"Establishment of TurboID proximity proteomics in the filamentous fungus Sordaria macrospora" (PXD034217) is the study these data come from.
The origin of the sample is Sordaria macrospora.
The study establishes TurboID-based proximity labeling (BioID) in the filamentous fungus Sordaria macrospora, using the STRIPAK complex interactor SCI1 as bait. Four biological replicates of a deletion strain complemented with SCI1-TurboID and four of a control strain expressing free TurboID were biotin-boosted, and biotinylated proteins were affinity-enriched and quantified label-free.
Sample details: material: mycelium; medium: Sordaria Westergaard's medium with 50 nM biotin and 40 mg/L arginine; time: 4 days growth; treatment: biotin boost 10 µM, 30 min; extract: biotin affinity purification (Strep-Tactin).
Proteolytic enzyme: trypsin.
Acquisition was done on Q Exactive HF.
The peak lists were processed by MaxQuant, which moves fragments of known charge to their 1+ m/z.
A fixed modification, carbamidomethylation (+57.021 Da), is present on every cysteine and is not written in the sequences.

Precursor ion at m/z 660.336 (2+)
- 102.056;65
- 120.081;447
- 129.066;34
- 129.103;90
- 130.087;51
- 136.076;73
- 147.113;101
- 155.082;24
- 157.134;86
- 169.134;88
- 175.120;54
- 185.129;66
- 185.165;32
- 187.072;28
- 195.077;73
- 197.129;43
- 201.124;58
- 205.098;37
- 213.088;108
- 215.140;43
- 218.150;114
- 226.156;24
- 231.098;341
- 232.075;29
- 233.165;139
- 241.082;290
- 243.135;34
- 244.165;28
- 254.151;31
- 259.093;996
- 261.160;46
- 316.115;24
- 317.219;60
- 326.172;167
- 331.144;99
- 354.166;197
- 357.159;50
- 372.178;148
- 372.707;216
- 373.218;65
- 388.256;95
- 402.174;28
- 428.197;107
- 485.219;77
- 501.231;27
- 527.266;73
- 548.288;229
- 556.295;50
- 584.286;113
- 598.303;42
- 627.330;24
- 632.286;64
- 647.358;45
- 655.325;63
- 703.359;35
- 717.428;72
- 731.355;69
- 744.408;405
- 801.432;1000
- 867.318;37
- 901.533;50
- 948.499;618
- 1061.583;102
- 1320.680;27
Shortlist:
1) EEIFGPVCAVAK, 99%
Modified residues: only the fixed ones; Cleavages seen: 10 of 11; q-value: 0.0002; Organism: Sordaria macrospora; Measured neutral mass: 1318.657 Da
Explained peaks: 801.432: y8 | 259.093: b2 | 948.499: y9 | 120.081: imm(F) | 744.408: y7 | 231.098: a2 | 241.082: b2-H2O | 548.288: y5 | 372.707: y7++ | 354.166: b3-H2O | 372.178: b3 | 233.165: internal IF-CO | 218.150: y2 | 428.197: internal PVCA | 1061.583: y10 | 147.113: y1 | 331.144: internal VCA | 388.256: y4 | 129.103: y1-H2O | 169.134: internal PV-CO | 527.266: internal PVCAV | 102.056: a1 | 317.219: y3 | 201.124: y2-NH3 | 130.087: y1-NH3 | 357.159: internal PVC | 261.160: internal IF | 647.358: y6 | 197.129: internal PV | 215.140: internal EI-CO | 598.303: internal PVCAVA | 205.098: internal FG | 243.135: internal EI | 254.151: internal GPV | 232.075: internal CA | 501.231: b4-H2O | 155.082: internal GP